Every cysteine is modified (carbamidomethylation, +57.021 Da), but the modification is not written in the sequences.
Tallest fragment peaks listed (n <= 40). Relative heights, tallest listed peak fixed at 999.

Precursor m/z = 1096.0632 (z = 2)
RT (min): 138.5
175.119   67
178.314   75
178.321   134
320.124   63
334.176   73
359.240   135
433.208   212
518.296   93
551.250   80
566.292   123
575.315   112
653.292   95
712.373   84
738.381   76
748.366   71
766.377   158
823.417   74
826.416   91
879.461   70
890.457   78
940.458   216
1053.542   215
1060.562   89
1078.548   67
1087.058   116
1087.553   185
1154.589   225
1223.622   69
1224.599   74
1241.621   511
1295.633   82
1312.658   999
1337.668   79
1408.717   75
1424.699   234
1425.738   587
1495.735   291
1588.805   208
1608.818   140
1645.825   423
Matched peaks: 175.119 = y1, 359.240 = y3, 575.315 = y5, 712.373 = y6, 826.416 = y7, 940.458 = y8, 1053.542 = y9, 1154.589 = y10, 1241.621 = y11, 1312.658 = y12, 1425.738 = y13, 1588.805 = y14, 1645.825 = y15, 823.417 = y15(2+), 433.208 = b4, 766.377 = b7, 879.461 = b8, 1224.599 = y11-NH3, 1295.633 = y12-NH3, 1408.717 = y13-NH3, 748.366 = b7-H2O, 738.381 = a7, 1087.058 = parent-H2O(2+), 1087.553 = parent-NH3(2+), 320.124 = int. GFD, 334.176 = int. LGY
Rank 1: LGFDLGYIASTLNNHTDIAR
Probability: 99%
Alternative assignments: none close
Modified residues: none | Precursor error: +2.2 ppm | Cleavages seen: 14 of 19 | Measured neutral mass: 2190.112 Da

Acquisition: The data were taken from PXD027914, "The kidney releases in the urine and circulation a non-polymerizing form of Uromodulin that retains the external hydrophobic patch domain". The digesting enzyme was trypsin. For these spectra the fragmentation method was HCD.